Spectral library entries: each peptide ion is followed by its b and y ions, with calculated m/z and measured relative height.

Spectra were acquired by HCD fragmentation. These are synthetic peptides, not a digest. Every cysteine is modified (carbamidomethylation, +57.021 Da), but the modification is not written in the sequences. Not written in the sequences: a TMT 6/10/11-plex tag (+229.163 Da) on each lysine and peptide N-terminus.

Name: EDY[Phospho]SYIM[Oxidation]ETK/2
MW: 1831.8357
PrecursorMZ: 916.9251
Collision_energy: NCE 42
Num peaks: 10
359.213 45 b1
376.276 64 y1
474.240 100 b2
477.323 49 y2
606.366 21 y3
717.269 18 b3
753.401 2 y4
804.301 27 b4
967.365 30 b5
1080.449 13 b6

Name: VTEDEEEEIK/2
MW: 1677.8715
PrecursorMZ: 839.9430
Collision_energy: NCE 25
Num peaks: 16
329.239 71 b1
376.276 93 y1
430.286 29 b2
489.360 39 y2
559.329 35 b3
618.402 23 y3
674.356 100 b4
747.445 25 y4
803.398 32 b5
876.488 27 y5
932.441 18 b6
1005.530 47 y6
1061.484 24 b7
1120.557 19 y7
1190.526 30 b8
1350.647 31 y9

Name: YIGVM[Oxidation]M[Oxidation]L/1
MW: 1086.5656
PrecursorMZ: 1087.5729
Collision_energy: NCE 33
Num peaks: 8
279.137 6 y2
393.234 87 b1
426.173 9 y3
506.318 72 b2
563.339 66 b3
662.407 100 b4
695.347 3 y6
809.443 18 b5

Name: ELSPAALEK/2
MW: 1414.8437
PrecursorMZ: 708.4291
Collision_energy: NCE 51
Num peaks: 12
359.213 100 b1
376.276 15 y1
472.297 26 b2
505.318 7 y2
529.326 2 y8++
559.329 19 b3
618.402 3 y3
656.382 2 b4
689.440 2 y4
727.419 7 b5
798.456 3 b6
857.529 1 y6

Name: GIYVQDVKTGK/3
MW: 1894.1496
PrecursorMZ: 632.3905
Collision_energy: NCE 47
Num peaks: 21
287.192 100 b1
376.276 17 y1
400.276 76 b2
433.297 28 y2
446.305 4 y4++
495.839 16 y5++
534.345 34 y3
553.353 2 y6++
563.339 58 b3
617.382 2 y7++
662.407 20 b4
666.916 2 y8++
681.413 1 b8++
748.448 3 y9++
790.466 7 b5
891.603 4 y4
905.493 32 b6
990.671 2 y5
1004.561 5 b7
1105.698 2 y6
1233.757 1 y7